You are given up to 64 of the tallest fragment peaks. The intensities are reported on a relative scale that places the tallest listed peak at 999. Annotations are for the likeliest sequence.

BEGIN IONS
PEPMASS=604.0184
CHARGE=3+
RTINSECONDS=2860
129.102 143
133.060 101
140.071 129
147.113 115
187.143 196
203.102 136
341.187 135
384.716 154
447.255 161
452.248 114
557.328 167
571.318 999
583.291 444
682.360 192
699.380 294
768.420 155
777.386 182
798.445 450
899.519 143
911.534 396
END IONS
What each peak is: 571.318 [y5+], 699.380 [y6+ +Q], 798.445 [y7+ +V], 911.534 [y8+ +L], 557.328 [b5+], 899.519 [b8+ +QTI], 341.187 [y6-H2O++], 768.420 [b7-H2O+], 384.716 [b7-H2O++]
Likeliest peptide: KDTVIQTILVQPEGIR
Chance of being right: 0.90
Mods: none
Formula: C80H140N22O25
Error: -1.5 ppm
Explained intensity: 60%
Neutral mass: 1809.033 Da
Order not shown by the fragments: K1-I5, Q6-I8, P12-R16

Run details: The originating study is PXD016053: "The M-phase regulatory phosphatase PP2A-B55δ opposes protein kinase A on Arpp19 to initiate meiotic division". The biological material was derived from Xenopus laevis. Proteins were proteolysed with trypsin. MS used: Q Exactive Plus.